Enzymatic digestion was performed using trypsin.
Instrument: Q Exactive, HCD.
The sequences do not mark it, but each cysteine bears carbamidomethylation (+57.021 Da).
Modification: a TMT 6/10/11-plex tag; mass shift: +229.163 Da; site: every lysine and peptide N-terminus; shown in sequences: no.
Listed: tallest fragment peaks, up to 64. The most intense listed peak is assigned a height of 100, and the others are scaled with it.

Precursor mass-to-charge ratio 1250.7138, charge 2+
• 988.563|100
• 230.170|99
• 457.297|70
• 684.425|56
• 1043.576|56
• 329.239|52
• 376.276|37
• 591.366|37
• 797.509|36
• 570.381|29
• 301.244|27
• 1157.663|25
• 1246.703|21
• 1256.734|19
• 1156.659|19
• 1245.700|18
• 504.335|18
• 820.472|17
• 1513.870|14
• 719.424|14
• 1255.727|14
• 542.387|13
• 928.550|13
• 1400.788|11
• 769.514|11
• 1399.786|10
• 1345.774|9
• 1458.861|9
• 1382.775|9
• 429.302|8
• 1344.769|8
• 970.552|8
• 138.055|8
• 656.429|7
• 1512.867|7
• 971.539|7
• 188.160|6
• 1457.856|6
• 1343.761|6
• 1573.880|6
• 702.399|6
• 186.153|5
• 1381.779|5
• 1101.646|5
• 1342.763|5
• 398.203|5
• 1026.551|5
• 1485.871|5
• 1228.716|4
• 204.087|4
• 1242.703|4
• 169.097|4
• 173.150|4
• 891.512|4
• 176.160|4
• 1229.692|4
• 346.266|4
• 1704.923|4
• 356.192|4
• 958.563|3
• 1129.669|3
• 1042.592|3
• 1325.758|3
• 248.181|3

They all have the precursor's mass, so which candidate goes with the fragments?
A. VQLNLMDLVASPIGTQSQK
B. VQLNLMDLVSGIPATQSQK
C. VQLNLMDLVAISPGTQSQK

The answer is B.

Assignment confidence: firm, 99%
Annotation:
m/z 169.097: PA internal
m/z 230.170: cleaved tag
m/z 301.244: a1
m/z 329.239: b1
m/z 356.192: QLN internal
m/z 376.276: y1
m/z 398.203: PATQ internal
m/z 429.302: a2
m/z 457.297: b2
m/z 504.335: y2
m/z 542.387: a3
m/z 570.381: b3
m/z 591.366: y3
m/z 656.429: a4
m/z 684.425: b4
m/z 702.399: y4-NH3
m/z 719.424: y4
m/z 769.514: a5
m/z 797.509: b5
m/z 820.472: y5
m/z 891.512: y6
m/z 928.550: b6
m/z 970.552: y7-H2O
m/z 971.539: y7-NH3
m/z 988.563: y7
m/z 1026.551: b7-NH3
m/z 1043.576: b7
m/z 1101.646: y8
m/z 1156.659: b8
m/z 1157.663: b8 iso1
m/z 1245.700: y10
m/z 1246.703: y10 iso1
m/z 1255.727: b9
m/z 1256.734: b9 iso1
m/z 1342.763: b10
m/z 1343.761: b10 iso1
m/z 1344.769: y11
m/z 1345.774: y11 iso1
m/z 1381.779: b11-H2O
m/z 1382.775: b11-H2O iso1
m/z 1399.786: b11
m/z 1400.788: b11 iso1
m/z 1457.856: y12
m/z 1458.861: y12 iso1
m/z 1512.867: b12